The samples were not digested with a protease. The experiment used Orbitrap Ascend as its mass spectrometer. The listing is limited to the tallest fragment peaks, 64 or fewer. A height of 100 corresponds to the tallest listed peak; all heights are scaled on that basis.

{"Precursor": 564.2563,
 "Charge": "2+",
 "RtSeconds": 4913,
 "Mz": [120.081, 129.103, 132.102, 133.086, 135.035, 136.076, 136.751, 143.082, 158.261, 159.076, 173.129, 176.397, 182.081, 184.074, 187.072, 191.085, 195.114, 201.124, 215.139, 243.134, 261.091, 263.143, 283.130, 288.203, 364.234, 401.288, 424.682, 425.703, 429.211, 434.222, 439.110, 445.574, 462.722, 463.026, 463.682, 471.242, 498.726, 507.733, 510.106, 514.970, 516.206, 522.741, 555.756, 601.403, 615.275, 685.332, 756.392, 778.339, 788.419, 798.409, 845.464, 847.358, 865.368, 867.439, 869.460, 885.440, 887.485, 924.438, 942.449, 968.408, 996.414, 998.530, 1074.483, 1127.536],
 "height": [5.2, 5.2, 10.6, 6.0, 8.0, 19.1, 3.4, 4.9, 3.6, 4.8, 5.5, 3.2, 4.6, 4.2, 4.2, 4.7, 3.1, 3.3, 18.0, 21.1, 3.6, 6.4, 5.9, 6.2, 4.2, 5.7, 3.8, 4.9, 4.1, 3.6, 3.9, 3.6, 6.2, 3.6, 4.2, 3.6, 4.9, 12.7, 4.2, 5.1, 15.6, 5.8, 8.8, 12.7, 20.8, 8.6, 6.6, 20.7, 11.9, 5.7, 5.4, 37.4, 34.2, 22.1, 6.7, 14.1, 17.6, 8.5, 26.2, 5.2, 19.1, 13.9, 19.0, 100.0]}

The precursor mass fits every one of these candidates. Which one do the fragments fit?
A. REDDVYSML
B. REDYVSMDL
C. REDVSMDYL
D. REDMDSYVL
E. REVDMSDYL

(A)

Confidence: firm, 99%
Assigned peaks: 132.10 is y1, 263.14 is y2, 516.21 is b4, 615.28 is b5, 778.34 is b6, 865.37 is b7, 996.41 is b8, 847.36 is b7-H2O, 136.08 is imm(Y)